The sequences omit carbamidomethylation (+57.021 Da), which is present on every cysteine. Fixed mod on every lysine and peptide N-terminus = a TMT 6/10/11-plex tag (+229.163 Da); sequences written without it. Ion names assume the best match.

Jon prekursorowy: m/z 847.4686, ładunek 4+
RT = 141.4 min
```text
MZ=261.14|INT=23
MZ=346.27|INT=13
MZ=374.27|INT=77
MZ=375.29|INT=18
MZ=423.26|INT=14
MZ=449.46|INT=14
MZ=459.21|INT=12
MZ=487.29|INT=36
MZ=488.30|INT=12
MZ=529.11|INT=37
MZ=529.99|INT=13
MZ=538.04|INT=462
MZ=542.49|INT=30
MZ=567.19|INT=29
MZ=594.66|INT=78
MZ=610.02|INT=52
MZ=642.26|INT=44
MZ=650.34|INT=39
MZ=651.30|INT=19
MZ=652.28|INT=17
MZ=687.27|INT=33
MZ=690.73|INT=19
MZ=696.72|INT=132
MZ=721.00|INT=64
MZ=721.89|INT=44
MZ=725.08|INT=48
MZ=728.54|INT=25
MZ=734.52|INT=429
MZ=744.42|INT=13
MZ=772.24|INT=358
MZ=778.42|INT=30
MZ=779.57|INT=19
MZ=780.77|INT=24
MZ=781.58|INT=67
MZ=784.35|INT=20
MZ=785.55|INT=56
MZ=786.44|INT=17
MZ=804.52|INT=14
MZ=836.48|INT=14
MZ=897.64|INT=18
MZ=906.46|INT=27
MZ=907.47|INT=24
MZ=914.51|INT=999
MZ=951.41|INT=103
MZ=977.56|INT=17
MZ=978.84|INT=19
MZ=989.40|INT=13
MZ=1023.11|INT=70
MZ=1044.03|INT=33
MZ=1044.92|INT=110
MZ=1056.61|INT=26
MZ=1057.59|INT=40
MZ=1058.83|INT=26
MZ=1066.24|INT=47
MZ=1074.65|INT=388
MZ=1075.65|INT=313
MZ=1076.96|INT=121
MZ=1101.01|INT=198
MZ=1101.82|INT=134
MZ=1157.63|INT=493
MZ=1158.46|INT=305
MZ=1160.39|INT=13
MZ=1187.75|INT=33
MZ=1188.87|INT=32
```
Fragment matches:
| m/z | ion |
|---|---|
| 538.04 | y9^2 |
| 650.34 | y5 |
| 651.30 | y5+i |
| 721.00 | b9^2 |
| 778.42 | y6 |
| 779.57 | y6+i |
| 784.35 | b6 |
| 785.55 | b10^2 |
| 906.46 | y7 |
| 1044.03 | b14^2 |
| 1056.61 | y9-H2O |
| 1057.59 | y9-NH3 |
| 1074.65 | y9 |
| 1075.65 | y9+i |
| 1101.01 | b15^2 |
| 1157.63 | b16^2 |
| 1187.75 | y10 |
ID: SAPAIDLWKEEQPYIIPAQQLNTFR - almost certain, 99%
Modified residues: only the fixed ones | Molecular formula: C151[13C]8H246N36[15N]2O43 | Calculated monoisotopic mass: 3385.8440 Da | Mass error: +0.4 ppm | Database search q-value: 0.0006

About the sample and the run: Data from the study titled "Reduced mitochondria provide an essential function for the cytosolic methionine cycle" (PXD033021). Species sampled: Paratrimastix pyriformis. Sample conditions: material: cells; tmt channels: differential centrifugation subcellular fractions (LOPIT). Enzyme: trypsin. Precursors were fragmented using CID; instrument: Orbitrap Fusion. The fragment scans are low resolution (about ±0.5 m/z).